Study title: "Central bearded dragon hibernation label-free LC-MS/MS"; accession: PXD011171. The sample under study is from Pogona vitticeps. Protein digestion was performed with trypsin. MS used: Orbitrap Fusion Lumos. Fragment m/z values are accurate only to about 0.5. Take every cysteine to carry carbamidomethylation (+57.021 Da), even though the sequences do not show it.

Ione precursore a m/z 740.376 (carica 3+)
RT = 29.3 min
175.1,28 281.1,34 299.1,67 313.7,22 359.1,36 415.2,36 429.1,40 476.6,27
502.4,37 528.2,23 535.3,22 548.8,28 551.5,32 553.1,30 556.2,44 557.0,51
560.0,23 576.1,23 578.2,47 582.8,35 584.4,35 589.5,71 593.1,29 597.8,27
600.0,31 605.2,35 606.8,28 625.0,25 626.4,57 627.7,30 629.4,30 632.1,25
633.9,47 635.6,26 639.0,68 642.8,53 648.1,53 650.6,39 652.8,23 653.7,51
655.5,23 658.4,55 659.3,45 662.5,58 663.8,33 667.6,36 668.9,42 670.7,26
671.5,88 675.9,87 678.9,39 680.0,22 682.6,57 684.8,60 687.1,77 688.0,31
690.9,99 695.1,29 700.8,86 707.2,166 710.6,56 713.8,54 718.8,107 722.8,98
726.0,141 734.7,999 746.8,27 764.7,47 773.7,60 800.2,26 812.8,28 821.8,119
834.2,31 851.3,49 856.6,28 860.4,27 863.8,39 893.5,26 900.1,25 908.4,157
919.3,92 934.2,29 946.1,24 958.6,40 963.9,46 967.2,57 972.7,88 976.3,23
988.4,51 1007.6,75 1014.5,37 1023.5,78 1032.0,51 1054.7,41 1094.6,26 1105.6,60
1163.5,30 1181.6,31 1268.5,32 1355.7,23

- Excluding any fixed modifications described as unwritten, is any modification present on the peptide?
  No, nothing to report.

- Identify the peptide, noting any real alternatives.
  LIRSRTHSSSSVGSGESSQTR (99%)

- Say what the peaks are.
  * 175.1 = y_1
* 578.2 = y_5
* 707.2 = y_6
* 851.3 = y_8
* 908.4 = y_9
* 1007.6 = y_10
* 1094.6 = y_11
* 1181.6 = y_12
* 1268.5 = y_13
* 1355.7 = y_14
* 919.3 = y_18²⁺
* 626.4 = b_5
* 821.8 = b_16²⁺
* 972.7 = b_19²⁺
* 675.9 = b_13-H2O²⁺
* 734.7 = parent-H2O³⁺